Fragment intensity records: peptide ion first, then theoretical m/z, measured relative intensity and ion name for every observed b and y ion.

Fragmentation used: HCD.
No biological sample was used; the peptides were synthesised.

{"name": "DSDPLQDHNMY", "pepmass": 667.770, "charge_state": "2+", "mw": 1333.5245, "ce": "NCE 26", "mzs": [509.227,1017.446,807.309,182.081,566.740,679.250,318.093,203.066,415.146,920.393,1132.473,1022.417,1153.458,577.233,564.224,313.122,528.230,511.712,656.289,908.374,427.165,460.700], "intensities": [100,69,22,21,18,18,17,16,13,13,12,11,11,9,8,6,6,5,4,2,1,1], "label": ["y8 2+","y8","y6","y1","y9 2+","y5","b3","b2","b4","y7","y9","b9","b10","b10 2+","y4","y2","b5","b9 2+","b6","b8","y3","y7 2+"]}

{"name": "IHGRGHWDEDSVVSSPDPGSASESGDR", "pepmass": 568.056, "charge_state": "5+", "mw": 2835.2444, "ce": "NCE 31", "mzs": [645.784,434.199,481.712,695.318,650.274,962.417,602.268,563.242,587.752,744.853,347.167,721.311,175.119,480.233,937.924,251.150,865.365,631.268,658.353,808.343,544.755,788.369,430.859,831.885,539.226,959.459,217.603,325.641,422.720,525.915,844.432,939.403,1077.444,1174.497,705.987,1389.629], "intensities": [100,61,55,48,47,39,31,29,26,20,18,16,15,14,13,12,12,9,9,9,6,6,5,5,4,4,3,3,3,3,3,3,3,3,2,1], "label": ["b11 2+","y4","y10 2+","b12 2+","y6","y10","b10 2+","y5","y12 2+","b13 2+","y3","y7","y1","b8 2+","b17 2+","b2","y9","y13 2+","b6","y8","b9 2+","b14 2+","b11 3+","b15 2+","y11 2+","b8","y4 2+","y6 2+","b7 2+","b14 3+","b7","y19 2+","y11","y12","b20 3+","b12"]}

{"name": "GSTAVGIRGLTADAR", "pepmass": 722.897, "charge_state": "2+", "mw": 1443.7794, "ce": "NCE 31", "mzs": [246.156,1199.638,175.119,317.146,703.373,1013.574,742.421,1270.675], "intensities": [100,80,7,5,5,5,2,2], "label": ["y2","b13","y1","b4","y7","b11","b8","b14"]}

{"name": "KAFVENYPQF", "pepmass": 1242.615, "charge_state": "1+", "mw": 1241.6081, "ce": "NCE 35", "mzs": [391.198,852.425,575.319,446.276,689.362,554.261,347.208,294.145,200.139,949.478,1077.536], "intensities": [100,71,46,29,26,22,21,12,7,4,4], "label": ["y3","b7","b5","b4","b6","y4","b3","y2","b2","b8","b9"]}

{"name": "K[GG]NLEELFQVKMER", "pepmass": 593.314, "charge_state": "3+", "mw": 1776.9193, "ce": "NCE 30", "mzs": [711.376,768.398,654.834,563.297,790.424,662.365,590.313,469.250,525.792,937.492,175.119,435.202,728.357,841.441,357.188,470.272,988.510,300.161,331.686], "intensities": [100,51,46,35,34,27,24,20,17,17,16,14,13,13,11,10,10,6,5], "label": ["y11 2+","y12 2+","y10 2+","y4","y6","y5","y9 2+","y7 2+","y8 2+","y7","y1","y3","b5","b6","b2","b3","b7","b4 2+","y5 2+"]}

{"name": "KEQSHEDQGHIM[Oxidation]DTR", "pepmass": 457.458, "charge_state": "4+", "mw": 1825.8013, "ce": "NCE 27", "mzs": [276.167,517.888,566.909,609.264,538.229,487.230,544.743,326.160,427.686,588.755,305.651,392.839,481.209,523.895,651.313,391.194,423.200,452.198,520.226,610.294,721.310], "intensities": [100,52,43,38,29,24,24,19,19,19,10,10,10,10,10,5,5,5,5,5,5], "label": ["y2","b13 3+","y14 3+","y10 2+","y4","y8 2+","y9 2+","y5 2+","b7 2+","b10 2+","b5 2+","b10 3+","y12 3+","y13 3+","y5","y3","y7 2+","y11 3+","b9 2+","b5","y12 2+"]}

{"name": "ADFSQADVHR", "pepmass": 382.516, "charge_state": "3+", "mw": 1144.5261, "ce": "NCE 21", "mzs": [480.238,406.704,597.310,537.752,187.071,526.273,363.188,725.369,812.401,312.178,411.246,206.127,175.119,299.159,549.230,334.140,263.640,421.172], "intensities": [100,77,53,48,43,25,19,19,19,15,15,12,10,5,4,3,2,1], "label": ["y8 2+","y7 2+","y5","y9 2+","b2","y4","y6 2+","y6","y7","y2","y3","y3 2+","y1","y5 2+","b5","b3","y4 2+","b4"]}

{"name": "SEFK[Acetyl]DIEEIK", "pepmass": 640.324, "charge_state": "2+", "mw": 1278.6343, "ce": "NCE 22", "mzs": [532.287,1063.567,746.393,217.082,916.499,147.113,534.256,1133.536,518.282,364.150,389.239,260.197,1020.452,649.283,762.367,891.409,596.808,458.753], "intensities": [100,36,33,29,25,16,15,12,10,9,8,7,7,6,5,4,3,2], "label": ["y8 2+","y8","y6","b2","y7","y1","b4","b9","y4","b3","y3","y2","b8","b5","b6","b7","y9 2+","y7 2+"]}

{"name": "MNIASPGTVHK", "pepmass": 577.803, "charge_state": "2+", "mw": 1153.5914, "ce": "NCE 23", "mzs": [246.091,796.431,725.394,638.362,359.175,909.515,430.212,455.261,512.283,517.244,147.113,1023.558,1008.493,541.309,871.434,383.240,398.719,772.366], "intensities": [100,91,64,59,51,38,22,18,18,15,9,7,6,3,3,2,1,1], "label": ["b2","y8","y7","y6","b3","y9","b4","y9 2+","y10 2+","b5","y1","y10","b10","y5","b9","y3","y8 2+","b8"]}

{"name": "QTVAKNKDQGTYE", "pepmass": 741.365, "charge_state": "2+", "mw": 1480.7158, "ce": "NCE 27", "mzs": [311.124,954.416,1153.548,230.114,626.812,667.839,329.182,400.219,597.251,677.336,885.479,1082.511,1252.617,586.307], "intensities": [100,100,100,75,75,75,50,50,50,50,50,50,50,25], "label": ["y2","y8","y10","b2","y11 2+","b12 2+","b3","b4","y5","y12 2+","b8","y9","y11","b11 2+"]}

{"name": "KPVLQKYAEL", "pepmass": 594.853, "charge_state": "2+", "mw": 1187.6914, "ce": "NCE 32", "mzs": [1060.604,566.366,864.483,530.805,623.340,325.223,529.306,226.155,751.398,928.561,963.551,438.307,464.784,694.461,857.524,132.102,261.145,1057.604,332.182,429.266], "intensities": [100,91,91,85,62,59,59,47,44,44,44,38,32,32,32,26,24,21,18,12], "label": ["y9","b5","y7","y9 2+","y5","b3","b9 2+","b2","y6","b8","y8","b4","b8 2+","b6","b7","y1","y2","b9","y3","b7 2+"]}

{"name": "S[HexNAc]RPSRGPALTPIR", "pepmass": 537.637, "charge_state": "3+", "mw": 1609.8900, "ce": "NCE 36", "mzs": [175.119,582.846,718.896,613.828,824.499,385.256,767.477,394.206,422.717,563.304,486.303,599.388,447.220,662.354], "intensities": [100,86,46,41,30,19,16,13,13,13,12,12,6,5], "label": ["y1","y11 2+","b12 2+","b10 2+","y8","y3","y7","b5 2+","b6 2+","b9 2+","y4","y5","b2","b11 2+"]}

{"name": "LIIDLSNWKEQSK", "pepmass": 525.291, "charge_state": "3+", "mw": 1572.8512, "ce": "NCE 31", "mzs": [1006.495,674.349,227.175,919.463,491.246,617.807,560.293,503.751,234.145,1234.606,460.235,1119.579,147.113,730.891,362.203,455.286,542.313,340.259], "intensities": [100,96,79,68,61,48,47,36,33,33,29,28,20,17,16,14,4,3], "label": ["y8","y11 2+","b2","y7","y4","y10 2+","y9 2+","y8 2+","y2","y10","y7 2+","y9","y1","y12 2+","y3","b4","b9 2+","b3"]}